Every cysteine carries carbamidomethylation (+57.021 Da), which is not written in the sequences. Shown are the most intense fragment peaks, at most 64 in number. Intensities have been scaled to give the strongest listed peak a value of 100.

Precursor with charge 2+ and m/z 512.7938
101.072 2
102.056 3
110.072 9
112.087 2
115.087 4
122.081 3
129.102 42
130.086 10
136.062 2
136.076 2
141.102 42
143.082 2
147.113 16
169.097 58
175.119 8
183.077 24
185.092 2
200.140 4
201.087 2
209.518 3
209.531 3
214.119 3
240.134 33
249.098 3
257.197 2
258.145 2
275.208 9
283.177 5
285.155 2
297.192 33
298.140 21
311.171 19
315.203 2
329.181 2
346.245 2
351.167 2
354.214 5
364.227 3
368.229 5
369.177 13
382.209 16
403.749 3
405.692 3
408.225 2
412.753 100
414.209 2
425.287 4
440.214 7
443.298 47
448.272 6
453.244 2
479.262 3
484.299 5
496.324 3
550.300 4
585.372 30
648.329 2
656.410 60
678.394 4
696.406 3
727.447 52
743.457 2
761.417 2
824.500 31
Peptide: [+42.0106]-SAPAAAAPAKK
Estimated confidence: firm
Competing matches: -
Mods: acetylation on the N-terminus; Formula: C45H77N13O14; Matched intensity: 88%; Measured neutral mass: 1023.573 Da; Stretches of unproven order: none
Annotation:
102.056	a1+
115.087	internal AA-CO
129.102	y1-H2O+
130.086	y1-NH3+
141.102	internal AP-CO
143.082	internal AA
147.113	y1+
169.097	internal AP
183.077	b2-H2O+
200.140	internal AK
201.087	b2+
214.119	internal AAA
240.134	internal APA
257.197	y2-H2O+
275.208	y2+
285.155	internal AAAA
297.192	internal PAK
298.140	b3+
311.171	internal APAA
346.245	y3+
351.167	b4-H2O+
364.227	y8++
368.229	internal APAK
369.177	b4+
382.209	internal PAAAA
412.753	y9++
425.287	y4-H2O+
440.214	b5+
443.298	y4+
448.272	y10++
479.262	internal PAAAAP
585.372	y6+
656.410	y7+
727.447	y8+
824.500	y9+

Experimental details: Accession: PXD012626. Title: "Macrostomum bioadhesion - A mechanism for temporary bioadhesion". The sample is from Macrostomum lignano. Sample conditions: strain: DV1. The sample was digested using trypsin. Acquisition details: instrument Q Exactive, fragmentation HCD.